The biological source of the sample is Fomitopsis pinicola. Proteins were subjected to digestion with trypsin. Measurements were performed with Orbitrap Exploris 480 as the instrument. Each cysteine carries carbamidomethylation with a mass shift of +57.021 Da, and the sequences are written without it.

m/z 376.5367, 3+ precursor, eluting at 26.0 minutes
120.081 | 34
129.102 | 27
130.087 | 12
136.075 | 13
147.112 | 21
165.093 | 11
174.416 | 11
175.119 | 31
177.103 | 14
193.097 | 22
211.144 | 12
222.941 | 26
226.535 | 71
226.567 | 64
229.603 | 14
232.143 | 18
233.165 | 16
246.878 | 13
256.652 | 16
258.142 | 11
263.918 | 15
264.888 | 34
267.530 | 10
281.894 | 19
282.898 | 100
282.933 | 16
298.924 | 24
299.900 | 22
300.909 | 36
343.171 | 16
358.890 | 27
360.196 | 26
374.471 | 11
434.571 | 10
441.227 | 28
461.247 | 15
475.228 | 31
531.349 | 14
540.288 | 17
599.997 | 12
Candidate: VFHGVLDQGR
Conf.: 0.99
Mods: none; Chemical formula: C50H78N16O14; Precursor error: -0.1 ppm; Bonds covered: 6 of 9; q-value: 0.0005; Order not fixed by the main ion series: V1-G4
Marked peaks: 175.119 y1; 232.143 y2; 360.196 y3; 475.228 y4; 441.227 b4; 540.288 b5; 343.171 y3-NH3; 229.603 y4-NH3^2; 120.081 imm F